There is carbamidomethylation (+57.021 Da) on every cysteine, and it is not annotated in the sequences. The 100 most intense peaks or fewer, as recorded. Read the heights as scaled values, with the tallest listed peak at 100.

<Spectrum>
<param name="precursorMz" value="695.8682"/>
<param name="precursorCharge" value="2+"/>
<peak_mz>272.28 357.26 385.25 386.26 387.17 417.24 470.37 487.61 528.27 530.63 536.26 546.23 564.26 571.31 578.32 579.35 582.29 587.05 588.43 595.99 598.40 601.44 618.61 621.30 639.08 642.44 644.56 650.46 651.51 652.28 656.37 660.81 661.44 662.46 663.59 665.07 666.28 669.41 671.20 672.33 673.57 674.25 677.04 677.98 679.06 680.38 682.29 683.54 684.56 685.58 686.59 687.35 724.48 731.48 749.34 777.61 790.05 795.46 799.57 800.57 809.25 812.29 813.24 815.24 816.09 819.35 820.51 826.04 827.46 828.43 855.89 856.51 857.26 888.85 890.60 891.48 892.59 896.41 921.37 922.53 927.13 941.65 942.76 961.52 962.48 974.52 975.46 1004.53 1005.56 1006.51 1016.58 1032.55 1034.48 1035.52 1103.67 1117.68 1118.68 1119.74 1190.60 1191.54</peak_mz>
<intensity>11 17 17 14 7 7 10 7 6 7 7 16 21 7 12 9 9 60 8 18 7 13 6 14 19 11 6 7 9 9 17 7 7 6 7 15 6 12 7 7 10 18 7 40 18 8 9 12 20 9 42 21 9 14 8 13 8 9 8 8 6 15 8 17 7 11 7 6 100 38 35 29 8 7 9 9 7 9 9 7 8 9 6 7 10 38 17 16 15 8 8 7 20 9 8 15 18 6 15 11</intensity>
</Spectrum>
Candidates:
1) LSSEFPEMLPIK (0.99)
Error: +0.3 ppm; Bonds covered: 8 of 11; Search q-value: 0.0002; Measured neutral mass: 1389.722 Da; Residues whose order the peaks leave open: L1-S2, P10-K12
Matched peaks:
y7	827.46
y10-H2O++	587.05
parent-H2O++	686.59
y7 M+1	828.43
y8	974.52
b5	564.26
b9	1034.48
y10++	595.99
y3	357.26
y8 M+1	975.46
b5-H2O	546.23
y10	1190.60
y5	601.44
y10 M+1	1191.54
y4	470.37
b8	921.37
b9 M+1	1035.52
y9	1103.67
b9-H2O	1016.58
a5	536.26
b4	417.24
b8 M+1	922.53
b6	661.44

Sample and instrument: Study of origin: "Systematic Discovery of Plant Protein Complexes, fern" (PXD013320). The analysed material came from Ceratopteris richardii. Recorded for this sample: run type: fraction series; material: frond extract; extract: native extract, size exclusion chromatography. Digestion enzyme: trypsin. Acquisition was done on Orbitrap Fusion. The fragment scans are low resolution (about ±0.5 m/z).